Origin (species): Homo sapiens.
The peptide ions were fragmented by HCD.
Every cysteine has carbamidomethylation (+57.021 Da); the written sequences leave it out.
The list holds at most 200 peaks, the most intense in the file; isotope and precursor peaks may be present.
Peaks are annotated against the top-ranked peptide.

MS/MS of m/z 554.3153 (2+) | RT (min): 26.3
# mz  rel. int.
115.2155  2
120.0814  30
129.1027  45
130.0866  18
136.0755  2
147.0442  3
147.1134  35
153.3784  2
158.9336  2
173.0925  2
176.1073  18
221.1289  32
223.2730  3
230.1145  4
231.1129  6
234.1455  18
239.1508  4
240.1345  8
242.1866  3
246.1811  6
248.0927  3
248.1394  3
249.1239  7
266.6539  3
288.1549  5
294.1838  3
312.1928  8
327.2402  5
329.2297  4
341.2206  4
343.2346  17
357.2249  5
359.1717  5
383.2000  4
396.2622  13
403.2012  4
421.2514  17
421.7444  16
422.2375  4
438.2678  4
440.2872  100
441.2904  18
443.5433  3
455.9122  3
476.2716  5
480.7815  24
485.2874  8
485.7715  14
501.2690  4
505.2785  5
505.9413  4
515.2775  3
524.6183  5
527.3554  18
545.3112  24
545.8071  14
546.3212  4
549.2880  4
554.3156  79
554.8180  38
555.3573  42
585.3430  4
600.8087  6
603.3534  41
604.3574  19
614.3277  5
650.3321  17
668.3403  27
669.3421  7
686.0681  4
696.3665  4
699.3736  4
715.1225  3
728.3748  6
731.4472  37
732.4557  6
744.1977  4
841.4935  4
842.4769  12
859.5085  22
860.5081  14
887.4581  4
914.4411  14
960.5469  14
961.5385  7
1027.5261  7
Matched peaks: y1 at 147.1134, y2 at 246.1811, y3 at 343.2346, y4 at 440.2872, y5 at 603.3534, y6 at 731.4472, y7 at 859.5085, y8 at 960.5469, y8²⁺ at 480.7815, b2 at 249.1239, b4 at 505.2785, b5 at 668.3403, b6²⁺ at 383.2000, y1-H2O at 129.1027, y1-NH3 at 130.0866, y7-NH3 at 842.4769, y7-NH3²⁺ at 421.7444, b2-H2O at 231.1129, b3-H2O at 359.1717, b5-H2O at 650.3321, a2 at 221.1289, precursor-H2O²⁺ at 545.3112, precursor²⁺ at 554.3156, int(TQ) at 230.1145, int(PPV) at 294.1838, imm F at 120.0814, imm Y at 136.0755, y4 M+1 at 441.2904, precursor²⁺ M+1 at 554.8180, y5 M+1 at 604.3574, b5 M+1 at 669.3421, y6 M+1 at 732.4557, y7 M+1 at 860.5081
Proposed sequence: FTQKYPPVK
Certainty: 99%
Alternative assignments: nothing close
Mods: none
Molecular formula: C54H82N12O13
Calculated mass: 1106.6124 Da
Share of listed intensity explained: 67%
Precursor neutral mass: 1106.616 Da
Order not fixed by the main ion series: none